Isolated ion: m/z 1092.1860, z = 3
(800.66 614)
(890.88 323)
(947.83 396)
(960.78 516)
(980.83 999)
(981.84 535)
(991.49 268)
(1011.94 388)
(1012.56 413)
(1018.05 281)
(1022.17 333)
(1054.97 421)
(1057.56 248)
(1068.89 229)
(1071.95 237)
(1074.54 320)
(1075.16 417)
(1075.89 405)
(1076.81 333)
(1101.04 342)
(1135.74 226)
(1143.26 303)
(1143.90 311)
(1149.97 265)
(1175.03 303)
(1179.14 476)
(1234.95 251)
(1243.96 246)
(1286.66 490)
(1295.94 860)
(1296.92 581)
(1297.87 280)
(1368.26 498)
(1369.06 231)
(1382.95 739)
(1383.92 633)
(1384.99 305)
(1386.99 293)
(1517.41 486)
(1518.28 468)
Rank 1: APATSLEKPAYYWGDEISPDDFYAQQGVR
How sure: tentative
Neutral mass: 3273.536 Da
Peak assignments: 1012.56 = y26(3+), 1068.89 = y28(3+), 890.88 = b16(2+)

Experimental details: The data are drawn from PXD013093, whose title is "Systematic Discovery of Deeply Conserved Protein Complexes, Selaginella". Species: Selaginella moellendorffii. Native extract in Tris/NaCl/NP40 buffer; SEC or triple-column ion exchange (PolyWax, PolyWax, PolyCAT) HPLC fractionation; SP3 or ultrafiltration buffer exchange, reduction/alkylation, trypsin digest, C18 desalting; 75 min data-dependent LC-MS/MS on Orbitrap Fusion/Lumos. Experimental condition: run type: fraction series; material: green tissue; extract: native protein extract, size exclusion chromatography; fraction: SEC fraction 23. Enzymatic digestion was performed using trypsin. MS used: Orbitrap Fusion Lumos. Low-resolution MS/MS; allow 0.5 m/z on fragment masses.